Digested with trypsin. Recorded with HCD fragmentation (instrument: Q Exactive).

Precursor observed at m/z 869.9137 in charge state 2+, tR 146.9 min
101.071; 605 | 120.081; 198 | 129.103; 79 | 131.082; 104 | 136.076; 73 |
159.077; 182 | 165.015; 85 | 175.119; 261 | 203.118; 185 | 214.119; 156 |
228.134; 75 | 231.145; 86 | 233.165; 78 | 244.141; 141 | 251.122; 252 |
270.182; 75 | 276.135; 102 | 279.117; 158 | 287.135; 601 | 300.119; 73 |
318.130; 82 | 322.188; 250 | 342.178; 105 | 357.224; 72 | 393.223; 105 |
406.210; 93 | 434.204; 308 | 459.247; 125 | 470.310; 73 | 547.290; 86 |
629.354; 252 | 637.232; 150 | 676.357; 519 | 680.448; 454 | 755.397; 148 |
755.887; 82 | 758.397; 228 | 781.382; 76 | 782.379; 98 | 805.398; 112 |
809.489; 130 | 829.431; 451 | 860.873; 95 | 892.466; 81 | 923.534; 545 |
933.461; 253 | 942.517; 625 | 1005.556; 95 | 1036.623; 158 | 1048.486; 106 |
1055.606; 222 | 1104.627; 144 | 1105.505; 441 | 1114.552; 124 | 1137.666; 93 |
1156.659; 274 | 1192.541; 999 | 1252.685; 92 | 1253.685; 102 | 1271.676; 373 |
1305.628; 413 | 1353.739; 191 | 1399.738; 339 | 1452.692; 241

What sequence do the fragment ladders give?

For precursor m/z 869.9137 and charge 2+: neutral mass 1737.813 Da.

From the C-terminus, the y series, with water plus one proton (19.018) as its origin:
y1 175.119: +156.101 = R
y2 322.188: +147.069 = F
y3 393.223: +71.035 = A
y5 676.357: +283.134 = a gap that may be P + W (this step gives no order)
y6 805.398: +129.041 = E
y7 933.461: +128.063 = Q
y8 1048.486: +115.025 = D
y9 1105.505: +57.019 = G
y10 1192.541: +87.036 = S
y11 1305.628: +113.087 = L/I
y12 1452.692: +147.064 = F
Mass difference, last y ion to MH+: 286.13 = a stretch of undetermined residues

The b series goes from the N-terminus, and its starting value is a proton (1.007):
b2 159.077: +158.070 = a gap that may be A + S, or G + T (this step gives no order)
b3 287.135: +128.058 = Q
b4 434.204: +147.069 = F
b5 547.290: +113.086 = L/I

These steps get as far as (158.070 Da)QFLSGDQE(283.134 Da)AFR, leaving the gaps open. L = Leu or Ile.

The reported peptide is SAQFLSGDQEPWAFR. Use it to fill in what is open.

158.070: SA, 158.069 by calculation
283.134: PW, 283.132 by calculation
Its calculated mass is 1737.811 Da, and the precursor gives 1737.813.

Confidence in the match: very strong, 99%
Peak assignments: 101.07 [imm Q], 120.08 [imm F], 131.08 [a2], 159.08 [b2], 175.12 [y1], 287.14 [b3], 322.19 [y2], 393.22 [y3], 406.21 [a4], 434.20 [b4], 547.29 [b5], 676.36 [y5], 805.40 [y6], 933.46 [y7], 1048.49 [y8], 1105.51 [y9], 1192.54 [y10], 1305.63 [y11], 1452.69 [y12]